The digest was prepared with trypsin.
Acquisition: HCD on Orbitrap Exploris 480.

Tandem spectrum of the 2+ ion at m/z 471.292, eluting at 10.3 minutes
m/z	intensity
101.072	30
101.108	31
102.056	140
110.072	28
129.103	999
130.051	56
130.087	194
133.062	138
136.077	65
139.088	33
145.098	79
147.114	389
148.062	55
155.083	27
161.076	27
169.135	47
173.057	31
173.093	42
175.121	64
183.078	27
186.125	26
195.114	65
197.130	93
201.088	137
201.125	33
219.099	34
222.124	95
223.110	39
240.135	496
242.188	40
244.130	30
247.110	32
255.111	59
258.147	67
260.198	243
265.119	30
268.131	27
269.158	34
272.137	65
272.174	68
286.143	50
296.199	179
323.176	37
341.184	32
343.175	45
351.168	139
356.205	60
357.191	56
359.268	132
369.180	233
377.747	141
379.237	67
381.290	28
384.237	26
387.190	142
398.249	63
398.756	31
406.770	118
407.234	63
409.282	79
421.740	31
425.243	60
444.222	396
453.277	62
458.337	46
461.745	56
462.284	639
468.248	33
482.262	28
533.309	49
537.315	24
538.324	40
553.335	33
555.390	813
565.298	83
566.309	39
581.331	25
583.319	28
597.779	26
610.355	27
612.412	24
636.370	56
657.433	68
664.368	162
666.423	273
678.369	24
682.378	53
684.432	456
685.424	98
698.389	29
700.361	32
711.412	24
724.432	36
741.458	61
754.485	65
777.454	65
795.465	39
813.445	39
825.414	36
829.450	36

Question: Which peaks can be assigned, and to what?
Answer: y1-H2O 129.103 | y5 555.390 | precursor-H2O++ 462.284 | b2-H2O 240.135 | y6 684.432 | y1 147.114 | y6-H2O 666.423 | y2 260.198 | b3-H2O 369.180 | y1-NH3 130.087 | PVV internal 296.199 | b6-H2O 664.368 | b3 387.190 | a1 102.056 | y3 359.268 | y7++ 406.770 | PV internal 197.130 | b5-H2O 565.298 | PVVL internal 409.282 | b2 258.147 | b7-H2O 777.454 | EPVV internal 425.243 | b6 682.378 | PV-CO internal 169.135 | y4 458.337 | y2-H2O 242.188 | b7 795.465 | imm. K 101.108

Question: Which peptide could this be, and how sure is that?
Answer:
* EKEPVVLK (very high)